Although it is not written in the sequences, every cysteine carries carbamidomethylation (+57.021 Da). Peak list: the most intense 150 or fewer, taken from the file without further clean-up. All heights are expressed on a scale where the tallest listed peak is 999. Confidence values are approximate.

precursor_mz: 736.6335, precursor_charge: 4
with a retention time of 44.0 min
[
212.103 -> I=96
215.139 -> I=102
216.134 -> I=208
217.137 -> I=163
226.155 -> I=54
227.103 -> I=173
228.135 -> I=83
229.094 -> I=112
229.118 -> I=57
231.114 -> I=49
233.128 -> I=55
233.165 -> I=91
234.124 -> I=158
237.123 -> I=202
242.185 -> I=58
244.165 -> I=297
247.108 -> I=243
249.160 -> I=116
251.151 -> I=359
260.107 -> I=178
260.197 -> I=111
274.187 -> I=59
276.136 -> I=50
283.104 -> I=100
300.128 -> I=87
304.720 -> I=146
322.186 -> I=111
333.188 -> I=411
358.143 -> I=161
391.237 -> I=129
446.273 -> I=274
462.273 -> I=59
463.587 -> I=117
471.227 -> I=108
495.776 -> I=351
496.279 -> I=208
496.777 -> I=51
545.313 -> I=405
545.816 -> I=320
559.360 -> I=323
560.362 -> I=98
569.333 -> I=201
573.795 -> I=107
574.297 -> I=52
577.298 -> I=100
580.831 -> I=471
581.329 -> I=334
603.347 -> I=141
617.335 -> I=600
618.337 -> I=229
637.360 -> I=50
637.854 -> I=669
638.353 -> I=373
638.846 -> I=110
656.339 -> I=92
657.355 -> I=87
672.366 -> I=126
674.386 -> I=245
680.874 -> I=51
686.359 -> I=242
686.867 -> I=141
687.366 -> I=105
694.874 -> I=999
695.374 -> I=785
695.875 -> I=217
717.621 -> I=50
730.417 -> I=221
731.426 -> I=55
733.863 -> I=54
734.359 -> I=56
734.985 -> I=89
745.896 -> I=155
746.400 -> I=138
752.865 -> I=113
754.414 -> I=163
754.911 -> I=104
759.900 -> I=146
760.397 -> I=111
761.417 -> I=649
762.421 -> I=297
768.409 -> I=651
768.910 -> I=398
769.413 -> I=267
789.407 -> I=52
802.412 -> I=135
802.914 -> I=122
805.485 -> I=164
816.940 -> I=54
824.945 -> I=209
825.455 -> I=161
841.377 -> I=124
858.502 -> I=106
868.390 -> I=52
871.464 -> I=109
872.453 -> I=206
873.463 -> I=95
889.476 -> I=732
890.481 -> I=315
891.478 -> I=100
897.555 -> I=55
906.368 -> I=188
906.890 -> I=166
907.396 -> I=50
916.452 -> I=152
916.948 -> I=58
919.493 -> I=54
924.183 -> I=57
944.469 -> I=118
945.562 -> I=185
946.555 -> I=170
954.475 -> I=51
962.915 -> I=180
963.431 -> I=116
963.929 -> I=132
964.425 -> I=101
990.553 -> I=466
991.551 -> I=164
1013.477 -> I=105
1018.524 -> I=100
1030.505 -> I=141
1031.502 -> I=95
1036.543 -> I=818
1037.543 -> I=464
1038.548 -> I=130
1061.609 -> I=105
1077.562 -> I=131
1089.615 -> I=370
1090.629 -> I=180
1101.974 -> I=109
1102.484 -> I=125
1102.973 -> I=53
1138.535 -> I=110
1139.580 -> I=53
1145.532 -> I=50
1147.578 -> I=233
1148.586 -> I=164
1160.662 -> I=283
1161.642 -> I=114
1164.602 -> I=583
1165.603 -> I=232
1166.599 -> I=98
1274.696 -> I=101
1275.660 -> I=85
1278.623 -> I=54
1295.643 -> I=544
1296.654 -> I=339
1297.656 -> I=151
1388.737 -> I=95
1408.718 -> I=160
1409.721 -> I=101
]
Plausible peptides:
1. LHALRVDGGAVANNFLMQFQSDILGTR	0.99
Error: -4.6 ppm | Backbone bonds with an ion: 17 of 26 | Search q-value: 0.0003
What each peak is: {"228.135": "internal GAV", "229.094": "internal NN", "229.118": "internal DI", "251.151": "b2", "260.107": "internal MQ", "276.136": "internal QF", "300.128": "internal ANN", "322.186": "b3", "333.188": "y3", "446.273": "y4", "463.587": "b14 3+", "495.776": "b10 2+", "496.279": "b10 2+ 13C", "496.777": "b10 2+ 13C2", "545.313": "b11 2+", "545.816": "b11 2+ 13C", "559.360": "y5", "560.362": "y5 13C", "573.795": "y10-H2O 2+", "574.297": "y10-H2O 2+ 13C", "580.831": "b12 2+", "581.329": "b12 2+ 13C", "637.854": "b13 2+", "638.353": "b13 2+ 13C", "656.339": "y24 4+", "657.355": "y6-NH3", "674.386": "y6", "686.359": "b14-NH3 2+", "686.867": "b14-NH3 2+ 13C", "687.366": "b14-NH3 2+ 13C2", "694.874": "b14 2+", "695.374": "b14 2+ 13C", "695.875": "b14 2+ 13C2", "759.900": "b15-NH3 2+", "760.397": "b15-NH3 2+ 13C", "761.417": "y7", "762.421": "y7 13C", "768.409": "b15 2+", "768.910": "b15 2+ 13C", "769.413": "b15 2+ 13C2", "824.945": "b16 2+", "871.464": "y8-H2O", "872.453": "y8-NH3", "873.463": "y8-NH3 13C", "889.476": "y8", "890.481": "y8 13C", "891.478": "y8 13C2", "990.553": "b10", "991.551": "b10 13C", "1018.524": "y9-H2O", "1036.543": "y9", "1037.543": "y9 13C", "1038.548": "y9 13C2", "1089.615": "b11", "1147.578": "y10-NH3", "1148.586": "y10-NH3 13C", "1160.662": "b12", "1164.602": "y10", "1165.603": "y10 13C", "1166.599": "y10 13C2", "1274.696": "b13", "1278.623": "y11-NH3", "1295.643": "y11", "1296.654": "y11 13C", "1297.656": "y11 13C2", "1388.737": "b14", "1408.718": "y12", "1409.721": "y12 13C"}

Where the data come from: Protease for the digest: trypsin. Acquisition details: instrument Q Exactive, fragmentation HCD.